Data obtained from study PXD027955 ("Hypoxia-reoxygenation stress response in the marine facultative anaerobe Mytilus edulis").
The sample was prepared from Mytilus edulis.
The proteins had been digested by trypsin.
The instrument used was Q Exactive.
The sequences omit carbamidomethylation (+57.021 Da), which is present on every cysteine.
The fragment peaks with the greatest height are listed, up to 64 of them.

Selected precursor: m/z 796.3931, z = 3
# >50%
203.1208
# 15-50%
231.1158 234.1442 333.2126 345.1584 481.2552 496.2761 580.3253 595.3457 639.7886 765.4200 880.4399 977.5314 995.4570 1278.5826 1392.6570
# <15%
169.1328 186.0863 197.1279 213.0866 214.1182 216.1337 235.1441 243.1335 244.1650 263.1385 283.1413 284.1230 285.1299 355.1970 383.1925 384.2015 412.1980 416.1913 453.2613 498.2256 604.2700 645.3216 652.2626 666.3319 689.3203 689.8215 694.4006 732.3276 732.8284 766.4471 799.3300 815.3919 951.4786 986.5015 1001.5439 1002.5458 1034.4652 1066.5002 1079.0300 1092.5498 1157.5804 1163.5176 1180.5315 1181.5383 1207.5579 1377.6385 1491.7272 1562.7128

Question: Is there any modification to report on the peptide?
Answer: No modifications to list.

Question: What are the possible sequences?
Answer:
#1 MVNAPVFHVNADDPDAVVYVSK (prob. 99%)

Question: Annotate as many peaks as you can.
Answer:
ion	m/z
a2	203.1208
y9	977.5314
y4	496.2761
b3	345.1584
b2	231.1158
y2	234.1442
y13	1392.6570
y5	595.3457
int PVFHV	580.3253
int PVFH	481.2552
b12-NH3	1278.5826
y3	333.2126
int PDA	284.1230
y14	1491.7272
y18²⁺	986.5015
int VN	214.1182
int DP	213.0866
int PDAVVY	645.3216
int VFH	384.2015
y10	1092.5498
int PV	197.1279
int VY-CO	235.1441
int PDAV	383.1925
int NA	186.0863
y2-H2O	216.1337
int NAP	283.1413
int PV-CO	169.1328
b4	416.1913
y20²⁺	1079.0300
int VY	263.1385